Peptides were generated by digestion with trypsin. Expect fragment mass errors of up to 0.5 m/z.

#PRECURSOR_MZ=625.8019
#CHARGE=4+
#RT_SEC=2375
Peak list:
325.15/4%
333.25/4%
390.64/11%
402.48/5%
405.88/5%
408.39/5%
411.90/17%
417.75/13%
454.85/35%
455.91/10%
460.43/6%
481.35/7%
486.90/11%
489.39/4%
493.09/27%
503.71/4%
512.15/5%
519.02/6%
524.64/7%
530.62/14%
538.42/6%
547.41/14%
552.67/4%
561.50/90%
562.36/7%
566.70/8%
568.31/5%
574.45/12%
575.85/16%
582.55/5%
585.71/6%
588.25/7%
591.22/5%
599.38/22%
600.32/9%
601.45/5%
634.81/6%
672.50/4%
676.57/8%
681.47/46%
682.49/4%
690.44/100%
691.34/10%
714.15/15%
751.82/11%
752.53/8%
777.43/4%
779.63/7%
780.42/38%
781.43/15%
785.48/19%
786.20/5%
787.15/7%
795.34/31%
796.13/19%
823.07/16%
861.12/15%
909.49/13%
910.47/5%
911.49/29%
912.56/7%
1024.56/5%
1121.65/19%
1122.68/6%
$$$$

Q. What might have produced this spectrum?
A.
1. RGHNEADEPSGTQPLMYQQITK	confident

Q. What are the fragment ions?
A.
| m/z | ion |
|---|---|
| 489.39 | y4 |
| 911.49 | y7 |
| 1024.56 | y8 |
| 1121.65 | y9 |
| 561.50 | y9 2+ |
| 547.41 | b10 2+ |
| 575.85 | b11 2+ |
| 690.44 | b13 2+ |
| 493.09 | b14 3+ |
| 795.34 | b15 2+ |
| 574.45 | b16 3+ |
| 714.15 | b19 3+ |
| 751.82 | b20 3+ |
| 785.48 | b21 3+ |
| 599.38 | y5-H2O |
| 566.70 | b11-H2O 2+ |
| 681.47 | b13-H2O 2+ |
| 390.64 | b7 2+ or y6 2+ |
| 780.42 | y6 or b7 |
| 861.12 | y15 2+ or b16 2+ |
| 909.49 | b8 or y16-H2O 2+ |
| 600.32 | y5-H2O M+1 |
| 912.56 | y7 M+1 |
| 1122.68 | y9 M+1 |

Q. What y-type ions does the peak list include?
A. y4, y7, y8 and y9.

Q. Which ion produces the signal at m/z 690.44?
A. The m/z 690.44 peak is b13 2+, meaning the first 13 residues (RGHNEADEPSGTQ), charge 2+.

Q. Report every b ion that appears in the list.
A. b10, b11, b13, b14, b15, b16, b19, b20 and b21.

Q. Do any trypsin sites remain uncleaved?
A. The missed-cleavage count is 1, with no cut after R1.